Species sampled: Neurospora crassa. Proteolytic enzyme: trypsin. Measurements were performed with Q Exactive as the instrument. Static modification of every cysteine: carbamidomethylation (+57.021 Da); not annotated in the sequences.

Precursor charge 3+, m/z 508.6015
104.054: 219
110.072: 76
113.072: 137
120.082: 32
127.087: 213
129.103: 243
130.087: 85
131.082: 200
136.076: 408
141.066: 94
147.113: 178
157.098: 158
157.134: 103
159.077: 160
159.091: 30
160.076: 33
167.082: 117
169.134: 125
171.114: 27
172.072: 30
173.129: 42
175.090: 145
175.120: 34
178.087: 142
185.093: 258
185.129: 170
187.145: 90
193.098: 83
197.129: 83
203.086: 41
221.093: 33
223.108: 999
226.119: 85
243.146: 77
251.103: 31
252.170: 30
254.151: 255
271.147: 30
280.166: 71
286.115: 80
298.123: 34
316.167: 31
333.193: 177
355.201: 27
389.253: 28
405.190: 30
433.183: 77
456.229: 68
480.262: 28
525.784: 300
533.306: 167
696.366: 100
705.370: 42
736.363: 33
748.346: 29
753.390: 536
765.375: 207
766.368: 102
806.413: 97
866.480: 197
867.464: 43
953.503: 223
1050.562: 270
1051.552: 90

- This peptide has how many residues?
  15 residues long.

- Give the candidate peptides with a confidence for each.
  GTLAMPSIGYGSNKK
ID confidence: almost certain, 99%
Alternatives: none

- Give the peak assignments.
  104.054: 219 immonium M
110.072: 76 unassigned
113.072: 137 unassigned
120.082: 32 unassigned
127.087: 213 unassigned
129.103: 243 y(1)-H2O
130.087: 85 y(1)-NH3
131.082: 200 a(2)
136.076: 408 immonium Y
141.066: 94 b(2)-H2O
147.113: 178 y(1)
157.098: 158 internal-PS-CO
157.134: 103 internal-LA-CO
159.077: 160 b(2)
159.091: 30 unassigned
160.076: 33 unassigned
167.082: 117 internal-PS-H2O
169.134: 125 unassigned
171.114: 27 internal-IG
172.072: 30 unassigned
173.129: 42 unassigned
175.090: 145 internal-AM-CO
175.120: 34 unassigned
178.087: 142 unassigned
185.093: 258 internal-PS
185.129: 170 internal-LA
187.145: 90 unassigned
193.098: 83 internal-GY-CO
197.129: 83 unassigned
203.086: 41 internal-AM
221.093: 33 internal-GY
223.108: 999 unassigned
226.119: 85 unassigned
243.146: 77 internal-NK
251.103: 31 unassigned
252.170: 30 unassigned
254.151: 255 b(3)-H2O
271.147: 30 unassigned
280.166: 71 unassigned
286.115: 80 unassigned
298.123: 34 unassigned
316.167: 31 unassigned
333.193: 177 unassigned
355.201: 27 internal-PSIG
389.253: 28 y(3)
405.190: 30 unassigned
433.183: 77 unassigned
456.229: 68 b(5)-H2O
480.262: 28 unassigned
525.784: 300 y(10)^2+
533.306: 167 y(5)
696.366: 100 y(6)
705.370: 42 unassigned
736.363: 33 y(7)-NH3
748.346: 29 unassigned
753.390: 536 y(7)
765.375: 207 unassigned
766.368: 102 unassigned
806.413: 97 unassigned
866.480: 197 y(8)
867.464: 43 unassigned
953.503: 223 y(9)
1050.562: 270 y(10)
1051.552: 90 unassigned

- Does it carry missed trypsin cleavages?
  No cut occurred after K14, so the count is 1.